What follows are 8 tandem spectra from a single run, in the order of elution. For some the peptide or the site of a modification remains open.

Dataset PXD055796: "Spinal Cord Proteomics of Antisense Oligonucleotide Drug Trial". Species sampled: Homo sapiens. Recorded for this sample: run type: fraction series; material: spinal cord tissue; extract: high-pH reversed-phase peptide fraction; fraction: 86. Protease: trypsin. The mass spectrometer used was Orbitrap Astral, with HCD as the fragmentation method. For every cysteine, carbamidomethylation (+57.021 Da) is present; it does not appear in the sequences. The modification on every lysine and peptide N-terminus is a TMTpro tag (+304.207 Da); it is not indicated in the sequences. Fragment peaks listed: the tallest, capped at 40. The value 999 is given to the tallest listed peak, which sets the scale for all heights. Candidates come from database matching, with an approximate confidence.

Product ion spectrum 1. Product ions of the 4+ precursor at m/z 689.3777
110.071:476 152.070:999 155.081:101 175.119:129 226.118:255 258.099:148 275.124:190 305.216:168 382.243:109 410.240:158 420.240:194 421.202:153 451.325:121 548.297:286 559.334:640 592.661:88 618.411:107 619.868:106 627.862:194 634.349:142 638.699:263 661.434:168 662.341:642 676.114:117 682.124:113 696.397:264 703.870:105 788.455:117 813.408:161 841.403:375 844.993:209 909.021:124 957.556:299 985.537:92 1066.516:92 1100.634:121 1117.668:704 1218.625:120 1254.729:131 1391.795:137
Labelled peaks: nothing assigned
What it could be: unknown

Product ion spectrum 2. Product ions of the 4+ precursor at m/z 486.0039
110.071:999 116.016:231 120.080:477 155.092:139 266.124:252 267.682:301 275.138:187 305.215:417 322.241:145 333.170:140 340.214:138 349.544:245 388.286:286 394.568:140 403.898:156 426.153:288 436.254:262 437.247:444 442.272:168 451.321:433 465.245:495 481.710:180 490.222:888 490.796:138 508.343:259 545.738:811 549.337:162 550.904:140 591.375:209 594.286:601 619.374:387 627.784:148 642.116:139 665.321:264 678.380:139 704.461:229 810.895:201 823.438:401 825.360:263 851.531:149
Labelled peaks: [(451.32, "y1 +K"), (508.34, "y2 +G"), (591.38, "y3 +T[-18.0106]"), (704.46, "y4 +I"), (851.53, "y5 +F"), (465.25, "b1 +C"), (594.29, "b2 +E"), (665.32, "b3 +A"), (825.36, "b4 +C"), (481.71, "b5²⁺ +H"), (545.74, "b6²⁺ +Q"), (437.25, "a1"), (266.12, "int HQ"), (426.15, "int CHQ"), (110.07, "Imm-H"), (120.08, "Imm-F"), (305.22, "tag ion")]
What it could be:
1) CEACHQFIT[-18.0106]GK	probable

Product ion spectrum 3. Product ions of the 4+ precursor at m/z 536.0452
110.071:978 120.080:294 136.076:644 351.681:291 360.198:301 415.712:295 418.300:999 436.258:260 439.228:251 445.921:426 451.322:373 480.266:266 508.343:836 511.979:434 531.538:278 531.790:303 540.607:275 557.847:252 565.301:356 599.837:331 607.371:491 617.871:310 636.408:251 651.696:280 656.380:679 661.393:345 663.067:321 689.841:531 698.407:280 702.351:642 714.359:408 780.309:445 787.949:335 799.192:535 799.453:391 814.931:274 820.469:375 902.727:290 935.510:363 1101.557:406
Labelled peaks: [(451.32, "y1 +K"), (599.84, "y8²⁺"), (656.38, "y9²⁺ +L"), (436.26, "b1 +M"), (565.30, "b2 +E"), (702.35, "b3 +H"), (351.68, "b3²⁺"), (415.71, "b4²⁺ +Q"), (689.84, "b9²⁺"), (531.54, "prec-H2O⁴⁺"), (531.79, "prec-NH3⁴⁺"), (110.07, "Imm-H")]
What it could be:
1) MEHQLELGNLQAK with a sodium ion in place of a proton (+21.982 Da) (unlocalised)	probable

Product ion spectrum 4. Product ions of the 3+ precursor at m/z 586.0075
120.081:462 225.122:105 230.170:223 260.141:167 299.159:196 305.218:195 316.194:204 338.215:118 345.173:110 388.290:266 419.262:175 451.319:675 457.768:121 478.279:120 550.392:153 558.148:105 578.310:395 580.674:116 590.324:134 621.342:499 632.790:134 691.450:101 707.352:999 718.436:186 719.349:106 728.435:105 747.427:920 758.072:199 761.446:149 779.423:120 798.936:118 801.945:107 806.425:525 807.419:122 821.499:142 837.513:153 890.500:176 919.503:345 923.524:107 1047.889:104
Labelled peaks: [(451.32, "y1 +K"), (550.39, "y2 +V"), (837.51, "y5 +FT[-18.0106]G"), (419.26, "y5²⁺"), (578.31, "b3 +SAD"), (707.35, "b4 +E"), (806.43, "b5 +V"), (919.50, "b6 +L"), (120.08, "Imm-F")]
What it could be:
1) SADEVLFT[-18.0106]GVK	probable

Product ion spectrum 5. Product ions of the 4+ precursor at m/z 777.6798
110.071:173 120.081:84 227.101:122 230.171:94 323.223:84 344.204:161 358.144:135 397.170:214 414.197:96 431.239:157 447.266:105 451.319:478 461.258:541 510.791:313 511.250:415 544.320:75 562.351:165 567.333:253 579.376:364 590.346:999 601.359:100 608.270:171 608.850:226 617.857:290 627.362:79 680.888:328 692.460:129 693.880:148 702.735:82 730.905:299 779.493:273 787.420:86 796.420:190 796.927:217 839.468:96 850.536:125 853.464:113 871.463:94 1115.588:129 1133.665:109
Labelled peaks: [(451.32, "y1 +K"), (579.38, "y2 +Q"), (692.46, "y3 +L"), (779.49, "y4 +S"), (850.54, "y5 +A"), (590.35, "b3 +GID"), (461.26, "b6²⁺ +PPH"), (510.79, "b7²⁺ +V"), (1133.67, "b8 +L"), (567.33, "b8²⁺"), (617.86, "b9²⁺ +T"), (730.91, "b11²⁺ +PE"), (796.42, "b12²⁺ +M"), (608.85, "b9-H2O²⁺"), (787.42, "b12-H2O²⁺"), (562.35, "a3"), (227.10, "int PE"), (358.14, "int PEM"), (397.17, "int PPSD"), (431.24, "int PPHV"), (544.32, "int PPHVL"), (110.07, "Imm-H"), (796.93, "b12²⁺ 13C")]
What it could be:
1) GIDPPHVLTPEMIPPSDRASLQK with an M+1 precursor	probable

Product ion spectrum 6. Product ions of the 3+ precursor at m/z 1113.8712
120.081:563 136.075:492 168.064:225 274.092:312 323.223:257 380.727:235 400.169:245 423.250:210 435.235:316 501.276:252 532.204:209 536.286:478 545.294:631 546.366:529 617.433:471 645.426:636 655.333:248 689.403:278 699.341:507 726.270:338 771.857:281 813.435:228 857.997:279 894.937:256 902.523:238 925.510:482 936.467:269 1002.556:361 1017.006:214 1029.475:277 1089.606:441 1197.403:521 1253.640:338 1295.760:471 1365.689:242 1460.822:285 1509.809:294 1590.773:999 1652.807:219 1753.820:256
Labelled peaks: [(435.24, "y3 +YPR"), (536.29, "y4 +T"), (699.34, "y5 +Y"), (925.51, "y7 +IL"), (1590.77, "y13"), (1753.82, "y14 +Y"), (546.37, "b2 +IQ"), (645.43, "b3 +V"), (1002.56, "b6 +DQN"), (1089.61, "b7 +S"), (617.43, "a3"), (120.08, "Imm-F"), (136.08, "Imm-Y")]
What it could be:
1) IQVDQNSYGEFYGGDCYIILYTYPR with an M+1 precursor	probable

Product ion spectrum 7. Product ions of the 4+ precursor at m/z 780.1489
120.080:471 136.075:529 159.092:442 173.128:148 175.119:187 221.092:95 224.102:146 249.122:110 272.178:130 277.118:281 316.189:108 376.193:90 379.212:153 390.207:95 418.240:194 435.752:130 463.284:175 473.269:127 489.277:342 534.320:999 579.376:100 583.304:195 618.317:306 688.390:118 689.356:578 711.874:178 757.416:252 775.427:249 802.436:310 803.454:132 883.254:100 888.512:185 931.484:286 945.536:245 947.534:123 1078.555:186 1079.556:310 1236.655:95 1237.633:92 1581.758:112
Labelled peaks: [(175.12, "y1 +R"), (418.24, "y4 +SGV"), (489.28, "y5 +A"), (618.32, "y6 +E"), (689.36, "y7 +A"), (802.44, "y8 +I"), (931.48, "y9 +E"), (1078.56, "y10 +F"), (463.28, "b2 +SA"), (534.32, "b3 +A"), (688.39, "b5 +PG"), (775.43, "b6 +S"), (888.51, "b7 +L"), (945.54, "b8 +G"), (1236.66, "b10 +YQ"), (757.42, "b6-H2O"), (221.09, "int GY"), (249.12, "int FE-CO"), (277.12, "int FE"), (120.08, "Imm-F"), (136.08, "Imm-Y"), (159.09, "Imm-W"), (1079.56, "y10 13C")]
What it could be:
1) SAAPGSLGYQWLSDGSGVFEIAEASGVR with an M+2 precursor	secure

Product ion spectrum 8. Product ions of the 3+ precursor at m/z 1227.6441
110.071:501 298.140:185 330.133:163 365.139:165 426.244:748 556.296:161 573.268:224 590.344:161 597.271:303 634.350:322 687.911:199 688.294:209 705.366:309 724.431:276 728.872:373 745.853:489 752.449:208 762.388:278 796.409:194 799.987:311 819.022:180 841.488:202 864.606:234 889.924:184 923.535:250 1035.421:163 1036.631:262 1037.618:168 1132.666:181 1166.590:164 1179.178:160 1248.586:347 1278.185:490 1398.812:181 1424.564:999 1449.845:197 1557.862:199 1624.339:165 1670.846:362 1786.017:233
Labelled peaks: [(426.24, "y4"), (923.54, "y9"), (1036.63, "y10 +L"), (1786.02, "y17"), (705.37, "b4"), (762.39, "b5 +G"), (1132.67, "y11-NH3"), (687.91, "y13-NH3²⁺"), (298.14, "int AEP"), (110.07, "Imm-H")]
What it could be:
1) EEAAGGEQDALDLYQHSLGELLLLLAAEPPGR with an M+1 precursor	uncertain